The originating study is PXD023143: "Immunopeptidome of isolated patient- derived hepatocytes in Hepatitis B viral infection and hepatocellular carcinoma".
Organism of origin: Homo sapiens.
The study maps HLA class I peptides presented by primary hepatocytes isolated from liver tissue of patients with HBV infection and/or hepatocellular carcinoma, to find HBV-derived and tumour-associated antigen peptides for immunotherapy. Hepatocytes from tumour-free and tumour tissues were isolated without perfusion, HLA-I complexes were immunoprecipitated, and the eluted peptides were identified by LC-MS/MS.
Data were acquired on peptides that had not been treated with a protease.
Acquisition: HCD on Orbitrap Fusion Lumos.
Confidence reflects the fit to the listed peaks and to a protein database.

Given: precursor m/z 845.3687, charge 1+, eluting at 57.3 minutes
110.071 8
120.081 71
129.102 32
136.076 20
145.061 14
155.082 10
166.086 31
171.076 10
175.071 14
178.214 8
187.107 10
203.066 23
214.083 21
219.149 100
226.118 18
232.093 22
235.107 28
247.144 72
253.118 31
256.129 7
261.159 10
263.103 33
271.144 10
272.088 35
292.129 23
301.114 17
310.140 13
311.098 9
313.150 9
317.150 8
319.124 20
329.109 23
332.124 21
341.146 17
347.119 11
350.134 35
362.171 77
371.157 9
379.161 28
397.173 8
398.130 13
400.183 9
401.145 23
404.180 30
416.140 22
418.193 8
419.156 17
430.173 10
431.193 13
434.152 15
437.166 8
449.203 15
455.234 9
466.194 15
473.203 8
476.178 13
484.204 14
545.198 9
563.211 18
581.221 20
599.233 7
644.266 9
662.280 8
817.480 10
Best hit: VFDSSGSF
Confidence: 0.99
Other candidates: none
Modifications: none
Elemental formula: C38H52N8O14
Monoisotopic mass: 844.3603 Da
Intensity explained: 62%
Backbone bonds with an ion: 6 of 7
Protein: Tripartite motif-containing protein 3 (TRIM3, O75382)
Position in protein: 695-702
Species: Homo sapiens
Peak identities: 219.149 a2, 362.171 b3, 247.144 b2, 120.081 immonium F, 350.134 internal FDS, 263.103 internal FD, 166.086 y1, 253.118 y2, 379.161 y4-H2O, 235.107 y2-H2O, 203.066 internal DS, 292.129 y3-H2O, 232.093 internal SSG, 214.083 internal SSG-H2O, 332.124 internal FDS-H2O, 319.124 internal SSGS, 581.221 y6-H2O, 449.203 b4, 466.194 y5-H2O, 484.204 y5, 145.061 internal SG, 175.071 internal SS, 431.193 b4-H2O, 310.140 y3, 347.119 internal DSSG, 437.166 internal FDSS, 662.280 b7-H2O, 397.173 y4, 599.233 y6